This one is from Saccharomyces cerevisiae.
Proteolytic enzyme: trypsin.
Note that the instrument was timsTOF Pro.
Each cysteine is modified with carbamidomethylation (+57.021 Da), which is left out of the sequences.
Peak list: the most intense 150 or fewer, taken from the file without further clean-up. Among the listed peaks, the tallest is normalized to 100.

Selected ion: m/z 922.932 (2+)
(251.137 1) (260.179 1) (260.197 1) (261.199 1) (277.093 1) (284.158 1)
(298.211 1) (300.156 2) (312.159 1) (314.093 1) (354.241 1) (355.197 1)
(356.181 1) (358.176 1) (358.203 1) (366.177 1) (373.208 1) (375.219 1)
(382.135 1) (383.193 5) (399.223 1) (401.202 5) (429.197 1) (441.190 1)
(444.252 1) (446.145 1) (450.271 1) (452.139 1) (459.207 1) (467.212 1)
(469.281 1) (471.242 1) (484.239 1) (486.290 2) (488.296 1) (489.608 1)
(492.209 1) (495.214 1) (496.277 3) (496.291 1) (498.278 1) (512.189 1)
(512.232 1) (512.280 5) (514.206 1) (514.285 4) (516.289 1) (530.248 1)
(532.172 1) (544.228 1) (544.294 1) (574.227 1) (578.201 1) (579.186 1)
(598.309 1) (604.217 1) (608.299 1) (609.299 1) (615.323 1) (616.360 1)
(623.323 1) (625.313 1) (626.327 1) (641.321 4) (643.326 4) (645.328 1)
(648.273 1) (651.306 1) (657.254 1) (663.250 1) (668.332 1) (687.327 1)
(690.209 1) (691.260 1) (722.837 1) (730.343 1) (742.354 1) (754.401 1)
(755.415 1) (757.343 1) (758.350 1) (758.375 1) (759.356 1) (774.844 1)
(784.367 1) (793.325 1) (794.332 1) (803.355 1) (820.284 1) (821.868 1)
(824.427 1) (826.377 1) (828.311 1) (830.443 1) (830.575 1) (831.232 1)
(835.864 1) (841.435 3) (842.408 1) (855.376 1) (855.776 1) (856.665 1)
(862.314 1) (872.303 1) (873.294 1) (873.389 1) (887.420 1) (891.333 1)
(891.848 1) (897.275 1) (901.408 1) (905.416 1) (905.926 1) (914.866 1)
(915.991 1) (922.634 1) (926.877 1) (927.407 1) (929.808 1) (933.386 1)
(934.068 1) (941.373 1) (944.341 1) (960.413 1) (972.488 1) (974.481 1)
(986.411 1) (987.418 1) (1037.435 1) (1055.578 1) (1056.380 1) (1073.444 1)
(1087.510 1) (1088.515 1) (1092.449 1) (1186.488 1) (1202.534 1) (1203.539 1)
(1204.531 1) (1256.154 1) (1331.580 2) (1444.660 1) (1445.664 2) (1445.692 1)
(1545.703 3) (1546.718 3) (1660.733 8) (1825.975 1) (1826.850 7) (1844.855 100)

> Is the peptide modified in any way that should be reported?
Modifications to report: none.

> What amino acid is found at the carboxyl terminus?
Residue: lysine (K).

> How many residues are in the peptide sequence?
Residue count: 16.

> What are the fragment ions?
260.197,y(2)+
375.219,y(3)+
512.280,y(4)+
641.321,y(5)+
754.401,y(6)+
841.435,y(7)+
972.488,y(8)+
1087.510,y(9)+
1202.534,y(10)+
1331.580,y(11)+
1444.660,y(12)+
722.837,y(12)++
1545.703,y(13)+
1660.733,y(14)+
887.420,y(15)++
300.156,b(3)+
401.202,b(4)+
514.285,b(5)+
643.326,b(6)+
758.350,b(7)+
873.389,b(8)+
821.868,y(14)-H2O++
383.193,b(4)-H2O+
496.277,b(5)-H2O+
625.313,b(6)-H2O+
855.376,b(8)-H2O+
986.411,b(9)-H2O+
1073.444,b(10)-H2O+
373.208,a(4)+
486.290,a(5)+
1844.855,prec+
366.177,internal-HDL
382.135,internal-EHD
459.207,internal-DTIE
495.214,internal-IEHD
759.356,b(7)+ 13C
987.418,b(9)-H2O+ 13C
1203.539,y(10)+ 13C
1546.718,y(13)+ 13C

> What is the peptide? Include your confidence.
ALDTIEDDMSIEHDLK
Match confidence: high

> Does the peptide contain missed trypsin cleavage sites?
None were missed.